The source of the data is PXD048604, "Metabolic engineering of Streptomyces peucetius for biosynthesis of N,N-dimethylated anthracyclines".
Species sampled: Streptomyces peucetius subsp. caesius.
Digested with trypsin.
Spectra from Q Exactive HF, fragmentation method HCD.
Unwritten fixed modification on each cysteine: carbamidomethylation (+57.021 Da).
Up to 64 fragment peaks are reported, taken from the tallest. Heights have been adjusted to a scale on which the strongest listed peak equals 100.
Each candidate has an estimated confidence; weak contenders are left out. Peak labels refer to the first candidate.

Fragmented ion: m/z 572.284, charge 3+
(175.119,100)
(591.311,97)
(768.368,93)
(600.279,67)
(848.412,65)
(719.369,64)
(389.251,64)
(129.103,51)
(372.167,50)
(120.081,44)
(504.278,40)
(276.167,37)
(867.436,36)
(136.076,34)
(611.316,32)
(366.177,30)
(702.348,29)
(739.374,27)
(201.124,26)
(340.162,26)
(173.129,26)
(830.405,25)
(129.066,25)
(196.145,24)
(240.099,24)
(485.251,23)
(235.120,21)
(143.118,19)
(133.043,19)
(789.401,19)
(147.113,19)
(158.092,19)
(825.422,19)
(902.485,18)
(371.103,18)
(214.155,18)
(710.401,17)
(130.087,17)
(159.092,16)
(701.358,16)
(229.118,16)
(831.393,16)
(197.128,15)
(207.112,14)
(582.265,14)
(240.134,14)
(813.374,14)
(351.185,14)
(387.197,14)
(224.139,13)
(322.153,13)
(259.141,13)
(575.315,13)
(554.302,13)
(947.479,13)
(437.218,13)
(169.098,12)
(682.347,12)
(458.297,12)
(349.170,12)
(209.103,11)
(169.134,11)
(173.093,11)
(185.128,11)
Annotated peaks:
175.12	y1
276.17	y2
389.25	y3
504.28	y4
591.31	y5
719.37	y6
848.41	y7
947.48	y8
372.17	b3
485.25	b4
600.28	b5
349.17	b6++
768.37	b7
867.44	b8
158.09	y1-NH3
259.14	y2-NH3
701.36	y6-H2O
702.35	y6-NH3
351.19	y6-H2O++
830.41	y7-H2O
831.39	y7-NH3
582.27	b5-H2O
340.16	b6-H2O++
207.11	a2
169.10	int(PA)
201.12	int(ID-CO)
209.10	int(AH)
229.12	int(ID)
366.18	int(HID)
437.22	int(AHID)
136.08	immonium Y
Sequence: YAHIDPAVEQSDLTR [secure, 99%]
Formula: C74H115N21O26
Share of listed intensity explained: 63%
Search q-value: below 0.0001
Observed mass: 1713.830 Da